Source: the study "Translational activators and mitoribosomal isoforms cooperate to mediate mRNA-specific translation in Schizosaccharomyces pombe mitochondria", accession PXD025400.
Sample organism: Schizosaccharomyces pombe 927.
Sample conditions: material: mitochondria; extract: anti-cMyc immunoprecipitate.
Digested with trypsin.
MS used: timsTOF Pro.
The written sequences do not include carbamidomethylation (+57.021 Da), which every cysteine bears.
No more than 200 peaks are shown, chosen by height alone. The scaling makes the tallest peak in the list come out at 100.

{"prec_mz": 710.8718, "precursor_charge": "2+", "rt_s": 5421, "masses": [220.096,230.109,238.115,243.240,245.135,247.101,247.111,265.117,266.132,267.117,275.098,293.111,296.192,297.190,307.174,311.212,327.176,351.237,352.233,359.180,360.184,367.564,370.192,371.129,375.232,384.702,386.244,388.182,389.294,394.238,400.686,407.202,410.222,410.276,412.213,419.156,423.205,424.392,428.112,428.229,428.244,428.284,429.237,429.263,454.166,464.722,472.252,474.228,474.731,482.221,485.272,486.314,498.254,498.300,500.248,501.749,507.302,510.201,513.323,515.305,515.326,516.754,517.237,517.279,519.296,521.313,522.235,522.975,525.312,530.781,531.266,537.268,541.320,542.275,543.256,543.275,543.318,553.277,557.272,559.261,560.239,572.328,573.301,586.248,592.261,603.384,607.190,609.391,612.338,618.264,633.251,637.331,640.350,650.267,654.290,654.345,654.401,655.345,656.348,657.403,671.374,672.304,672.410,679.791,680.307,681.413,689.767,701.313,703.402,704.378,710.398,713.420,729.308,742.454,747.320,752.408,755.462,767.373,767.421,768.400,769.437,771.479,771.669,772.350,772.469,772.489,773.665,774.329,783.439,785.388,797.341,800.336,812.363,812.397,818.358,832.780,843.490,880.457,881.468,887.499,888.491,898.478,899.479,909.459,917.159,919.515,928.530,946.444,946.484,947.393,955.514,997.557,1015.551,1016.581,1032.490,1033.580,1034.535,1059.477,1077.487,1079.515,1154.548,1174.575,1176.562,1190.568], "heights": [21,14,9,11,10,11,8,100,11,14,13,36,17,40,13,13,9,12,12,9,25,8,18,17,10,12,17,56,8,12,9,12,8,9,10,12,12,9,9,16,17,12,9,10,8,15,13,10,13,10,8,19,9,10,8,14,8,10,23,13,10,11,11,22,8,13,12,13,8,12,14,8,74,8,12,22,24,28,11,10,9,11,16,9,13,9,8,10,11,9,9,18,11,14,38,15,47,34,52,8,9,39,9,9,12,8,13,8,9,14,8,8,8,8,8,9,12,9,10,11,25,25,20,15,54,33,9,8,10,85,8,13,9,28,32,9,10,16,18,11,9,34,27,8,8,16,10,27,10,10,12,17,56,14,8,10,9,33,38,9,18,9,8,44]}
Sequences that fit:
- EYIEDPAKMLLV: 99%
Calculated mass: 1419.7320 Da | Mass error: -2.0 ppm | Matched intensity: 29% | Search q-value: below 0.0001 | Protein match: Probable dihydrolipoyllysine-residue succinyltransferase component of 2-oxoglutarate dehydrogenase complex, mitochondrial (kgd2, O94681) | Taxon: Schizosaccharomyces pombe
Peak labels:
- a2, 265.117
- b2-H2O, 275.098
- b2, 293.111
- internal PAK, 297.190
- y7++, 386.244
- b3-H2O, 388.182
- internal PAKM, 428.229
- b8-H2O++, 464.722
- internal KMLL, 486.314
- b4-H2O, 517.237
- internal PAKML, 541.320
- y5, 603.384
- b5, 650.267
- internal PAKMLL, 654.401
- y6-NH3, 657.403
- b6-H2O, 729.308
- b6, 747.320
- y7, 771.479
- b7-H2O, 800.336
- b7, 818.358
- b8, 946.444
- y9-H2O, 997.557
- y9, 1015.551
- b9-H2O, 1059.477
- b9, 1077.487
- b10, 1190.568